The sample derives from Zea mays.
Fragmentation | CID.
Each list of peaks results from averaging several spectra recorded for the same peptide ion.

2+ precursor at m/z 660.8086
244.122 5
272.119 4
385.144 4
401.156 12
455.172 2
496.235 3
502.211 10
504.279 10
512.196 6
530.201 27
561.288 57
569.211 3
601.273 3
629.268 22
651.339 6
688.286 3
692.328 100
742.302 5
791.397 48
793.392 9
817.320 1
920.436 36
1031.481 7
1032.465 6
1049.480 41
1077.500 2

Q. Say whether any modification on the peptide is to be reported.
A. No, none to report.

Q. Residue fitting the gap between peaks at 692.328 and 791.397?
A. Taking the difference yields 99.069, in agreement with valine (V), residue mass 99.068.

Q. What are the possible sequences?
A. DGVEEVMGSELR (confidence 99%)

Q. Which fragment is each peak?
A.
504.279,y4
561.288,y5
692.328,y6
791.397,y7
920.436,y8
1049.480,y9
272.119,b3
401.156,b4
530.201,b5
629.268,b6
817.320,b8
1031.481,y9-H2O
1032.465,y9-NH3
512.196,b5-H2O
742.302,b7-H2O
244.122,a3
502.211,a5
601.273,a6

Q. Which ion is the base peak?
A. That peak, m/z 692.328, is y6: the last 6 residues (MGSELR), charge 1+.